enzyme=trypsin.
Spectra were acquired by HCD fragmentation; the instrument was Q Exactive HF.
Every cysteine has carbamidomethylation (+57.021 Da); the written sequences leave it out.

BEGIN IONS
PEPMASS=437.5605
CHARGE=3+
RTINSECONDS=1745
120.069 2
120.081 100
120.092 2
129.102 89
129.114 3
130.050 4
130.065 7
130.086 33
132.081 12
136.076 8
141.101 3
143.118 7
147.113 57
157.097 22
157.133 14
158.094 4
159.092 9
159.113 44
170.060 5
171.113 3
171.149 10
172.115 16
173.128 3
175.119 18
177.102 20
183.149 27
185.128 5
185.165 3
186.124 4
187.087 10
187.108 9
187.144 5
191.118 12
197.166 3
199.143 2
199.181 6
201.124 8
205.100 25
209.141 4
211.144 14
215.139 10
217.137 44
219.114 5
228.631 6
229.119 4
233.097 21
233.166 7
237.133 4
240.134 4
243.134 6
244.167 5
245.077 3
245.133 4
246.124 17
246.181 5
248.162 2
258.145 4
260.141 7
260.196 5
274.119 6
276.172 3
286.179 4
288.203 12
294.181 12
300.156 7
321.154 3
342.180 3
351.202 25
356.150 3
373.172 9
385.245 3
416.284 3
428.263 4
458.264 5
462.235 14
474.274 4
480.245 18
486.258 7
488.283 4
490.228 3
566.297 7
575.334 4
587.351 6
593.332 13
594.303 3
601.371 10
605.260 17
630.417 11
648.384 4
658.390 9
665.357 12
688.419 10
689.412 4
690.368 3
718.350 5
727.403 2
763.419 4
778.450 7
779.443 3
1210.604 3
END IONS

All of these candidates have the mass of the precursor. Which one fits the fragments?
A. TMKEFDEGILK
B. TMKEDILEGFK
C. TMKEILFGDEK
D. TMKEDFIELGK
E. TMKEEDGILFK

B, i.e. TMKEDILEGFK.

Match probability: 0.99
Annotated peaks: 120.081 (imm(F)), 129.102 (y1-18), 130.086 (y1-17), 147.113 (y1), 205.100 (a2), 233.097 (b2), 276.172 (y2-18), 294.181 (y2), 300.156 (internal LEG), 351.202 (y3), 373.172 (internal KED), 462.235 (y4-18), 480.245 (y4), 486.258 (internal KEDI), 490.228 (b4), 593.332 (y5), 605.260 (b5), 718.350 (b6)